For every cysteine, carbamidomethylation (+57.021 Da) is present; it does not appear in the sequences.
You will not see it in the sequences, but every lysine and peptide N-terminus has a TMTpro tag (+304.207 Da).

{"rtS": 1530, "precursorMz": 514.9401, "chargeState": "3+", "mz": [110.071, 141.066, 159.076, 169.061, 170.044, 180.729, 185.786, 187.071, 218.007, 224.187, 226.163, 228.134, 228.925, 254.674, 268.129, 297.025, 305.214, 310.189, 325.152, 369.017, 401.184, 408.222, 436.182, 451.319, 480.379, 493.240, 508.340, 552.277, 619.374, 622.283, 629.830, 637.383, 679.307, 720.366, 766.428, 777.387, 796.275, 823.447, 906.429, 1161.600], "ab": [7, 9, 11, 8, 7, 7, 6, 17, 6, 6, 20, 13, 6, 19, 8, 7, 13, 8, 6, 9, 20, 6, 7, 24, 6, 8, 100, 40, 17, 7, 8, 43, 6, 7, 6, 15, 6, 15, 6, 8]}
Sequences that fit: {"VDEEEEGK": "75%"}
Ion assignments:
* 159.076 = int. EG-CO
* 169.061 = int. EG-H2O
* 187.071 = int. EG
* 226.163 = y1++
* 254.674 = y2++
* 305.214 = whole tag
* 310.189 = y3-H2O++
* 451.319 = y1
* 508.340 = y2
* 619.374 = y3-H2O
* 637.383 = y3
* 766.428 = y4
* 777.387 = b4
* 906.429 = b5

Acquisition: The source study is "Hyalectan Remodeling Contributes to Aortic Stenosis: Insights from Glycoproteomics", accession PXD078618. Organism of origin: Homo sapiens. Glycoproteomic profiling of human aortic valve leaflets to study extracellular matrix and proteoglycan (hyalectan) remodeling in calcific aortic valve disease. Control valves from transplant donors were compared with noncalcified and calcified regions of diseased valves, multiplexed by TMTpro labelling with a pooled reference channel. Experimental condition: material: aortic valve leaflet; extract: guanidine HCl extract, glycopeptide enriched (HILIC-Z); multiplexed groups: control valve, noncalcified and calcified regions of diseased valve, pooled reference. Protease used: trypsin. Setup: Orbitrap Ascend, HCD.